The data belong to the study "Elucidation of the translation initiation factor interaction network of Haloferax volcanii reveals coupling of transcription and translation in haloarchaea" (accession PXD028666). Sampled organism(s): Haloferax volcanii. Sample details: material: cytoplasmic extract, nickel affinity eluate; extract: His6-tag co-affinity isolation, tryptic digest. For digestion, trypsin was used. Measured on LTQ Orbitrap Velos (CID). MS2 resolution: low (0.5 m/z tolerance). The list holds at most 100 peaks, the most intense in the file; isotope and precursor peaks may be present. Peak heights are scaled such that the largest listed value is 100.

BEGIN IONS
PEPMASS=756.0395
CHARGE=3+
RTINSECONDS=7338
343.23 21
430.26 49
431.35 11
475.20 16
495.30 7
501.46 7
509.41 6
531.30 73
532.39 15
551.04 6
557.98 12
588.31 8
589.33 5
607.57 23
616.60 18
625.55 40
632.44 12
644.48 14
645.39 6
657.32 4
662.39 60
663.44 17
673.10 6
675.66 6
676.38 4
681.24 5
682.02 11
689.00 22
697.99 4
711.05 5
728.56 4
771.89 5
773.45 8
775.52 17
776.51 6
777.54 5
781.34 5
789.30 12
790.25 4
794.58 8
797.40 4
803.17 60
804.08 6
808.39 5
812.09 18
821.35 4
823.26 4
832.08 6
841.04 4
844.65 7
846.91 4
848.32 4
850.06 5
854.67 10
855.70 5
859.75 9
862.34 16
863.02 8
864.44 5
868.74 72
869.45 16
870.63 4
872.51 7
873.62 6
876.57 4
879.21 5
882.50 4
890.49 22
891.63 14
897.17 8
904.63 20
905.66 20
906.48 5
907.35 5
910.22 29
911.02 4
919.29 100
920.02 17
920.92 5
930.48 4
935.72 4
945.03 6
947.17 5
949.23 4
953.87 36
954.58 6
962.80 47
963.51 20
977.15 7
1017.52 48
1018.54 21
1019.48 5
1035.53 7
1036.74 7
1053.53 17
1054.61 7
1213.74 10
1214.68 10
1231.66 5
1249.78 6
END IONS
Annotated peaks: y3 +PAR = 343.23, y4 +S = 430.26, y5 +T = 531.30, y6 +M = 662.39, y7 +L = 775.52, y8 +D = 890.49, y9 +Y = 1053.53, y11 +PV = 1249.78, y11++ = 625.55, y12++ +L = 682.02, b6 = 676.38, b7 +L = 789.30, b9 +DL = 1017.52, b10++ +P = 557.98, b11 +V = 1213.74, b11++ = 607.57, b12++ +Y = 689.00, b14++ +DL = 803.17, b15++ +M = 868.74, b16++ +T = 919.29, b17++ +S = 962.80, y8-H2O = 872.51, y9-H2O = 1035.53, y11-H2O++ = 616.60, y4 13C = 431.35, y5 13C = 532.39, y6 13C = 663.44, y7 13C = 776.51, b7 13C = 790.25, y8 13C = 891.63, b9 13C = 1018.54, y9 13C = 1054.61
Best candidate: GDTDRMLDLPVYDLMTSPAR (prob. 90%)
Calculated monoisotopic mass: 2265.0770 Da
Precursor error: +8.7 ppm
Matched intensity: 61%
Residues whose order the peaks leave open: G1-M6, P18-R20